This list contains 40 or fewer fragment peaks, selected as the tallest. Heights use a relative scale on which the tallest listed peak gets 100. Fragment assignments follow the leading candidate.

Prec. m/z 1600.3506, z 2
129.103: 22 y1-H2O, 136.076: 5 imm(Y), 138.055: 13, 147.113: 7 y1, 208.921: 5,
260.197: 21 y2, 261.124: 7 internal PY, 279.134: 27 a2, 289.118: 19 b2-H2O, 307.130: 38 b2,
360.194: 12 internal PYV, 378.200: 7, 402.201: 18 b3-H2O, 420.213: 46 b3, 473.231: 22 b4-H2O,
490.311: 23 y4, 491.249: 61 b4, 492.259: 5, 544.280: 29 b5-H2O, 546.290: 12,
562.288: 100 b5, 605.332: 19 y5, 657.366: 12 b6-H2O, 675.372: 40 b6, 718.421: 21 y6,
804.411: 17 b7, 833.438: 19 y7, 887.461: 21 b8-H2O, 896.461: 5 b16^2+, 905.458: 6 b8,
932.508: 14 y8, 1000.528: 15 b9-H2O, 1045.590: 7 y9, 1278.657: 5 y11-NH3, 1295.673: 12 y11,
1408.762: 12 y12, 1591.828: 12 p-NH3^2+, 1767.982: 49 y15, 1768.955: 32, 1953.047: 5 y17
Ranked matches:
1) (ac)-TYLAALETLDNGKPYVISYLVDLDMVLK (very likely, 90%)
Chemical formula: C148H235N31O45S
Monoisotopic mass: 3198.6774 Da
Mass error: +2.9 ppm
Explained intensity: 91%
Cleavages seen: 19 of 27
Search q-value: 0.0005
Protein's organism: Homo sapiens
Residues whose order the peaks leave open: T1-Y2, L9-N11, G12-K13, P14-V16, S18-Y19, M25-V26

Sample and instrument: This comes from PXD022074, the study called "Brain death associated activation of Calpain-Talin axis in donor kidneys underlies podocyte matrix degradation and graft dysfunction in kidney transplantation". Organism of origin: Homo sapiens. Proteins were subjected to digestion with trypsin. Which instrument? Q Exactive HF.